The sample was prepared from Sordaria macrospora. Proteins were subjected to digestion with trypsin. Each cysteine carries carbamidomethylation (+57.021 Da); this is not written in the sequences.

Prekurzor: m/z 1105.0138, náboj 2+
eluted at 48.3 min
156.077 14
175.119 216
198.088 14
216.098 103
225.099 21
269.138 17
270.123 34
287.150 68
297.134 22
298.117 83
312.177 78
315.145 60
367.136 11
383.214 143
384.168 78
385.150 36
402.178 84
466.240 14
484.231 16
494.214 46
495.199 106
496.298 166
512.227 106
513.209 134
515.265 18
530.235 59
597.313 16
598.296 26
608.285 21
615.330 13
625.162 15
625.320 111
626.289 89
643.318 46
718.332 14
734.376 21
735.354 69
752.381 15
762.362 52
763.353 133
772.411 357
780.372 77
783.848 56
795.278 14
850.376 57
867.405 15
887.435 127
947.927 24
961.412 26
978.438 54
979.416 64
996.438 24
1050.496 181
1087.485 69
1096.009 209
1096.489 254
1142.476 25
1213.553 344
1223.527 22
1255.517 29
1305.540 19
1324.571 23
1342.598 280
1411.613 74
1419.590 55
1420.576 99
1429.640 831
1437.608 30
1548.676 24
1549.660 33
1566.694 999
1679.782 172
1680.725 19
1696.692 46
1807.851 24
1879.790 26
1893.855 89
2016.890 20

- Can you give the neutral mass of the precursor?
  The neutral mass is 2208.013 Da, from (m/z − 1.00728) × 2.

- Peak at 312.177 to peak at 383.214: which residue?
  Observed difference: 71.037. Matching residue: alanine (A). Residue mass: 71.037.

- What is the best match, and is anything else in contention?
  QWSQIHSEYYDFEIAHR (confidence 99%)

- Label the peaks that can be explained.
  y1 175.119, int SQ-H2O 198.088, int SQ 216.098, int HS 225.099, a2 287.150, b2-H2O 297.134, b2-NH3 298.117, y2 312.177, b2 315.145, y3 383.214, b3-H2O 384.168, b3-NH3 385.150, b3 402.178, int SQIH 466.240, y4 496.298, b4-H2O 512.227, b4-NH3 513.209, b4 530.235, b5-NH3 626.289, b5 643.318, a6 752.381, b6-H2O 762.362, b6-NH3 763.353, y6 772.411, b6 780.372, y12^2 783.848, b7-NH3 850.376, b7 867.405, y7 887.435, y15^2 947.927, b8-H2O 978.438, b8-NH3 979.416, b8 996.438, y8 1050.496, p-H2O^2 1096.009, p-NH3^2 1096.489, b9-NH3 1142.476, y9 1213.553, b10-NH3 1305.540, y10-H2O 1324.571, y10 1342.598, y11-H2O 1411.613, b11-H2O 1419.590, b11-NH3 1420.576, y11 1429.640, b11 1437.608, y12-H2O 1548.676, y12-NH3 1549.660, y12 1566.694, y13 1679.782, b13-NH3 1696.692, y14 1807.851, b16-H2O 2016.890

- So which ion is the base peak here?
  The m/z 1566.694 peak is y12, meaning the last 12 residues (HSEYYDFEIAHR), charge 1+.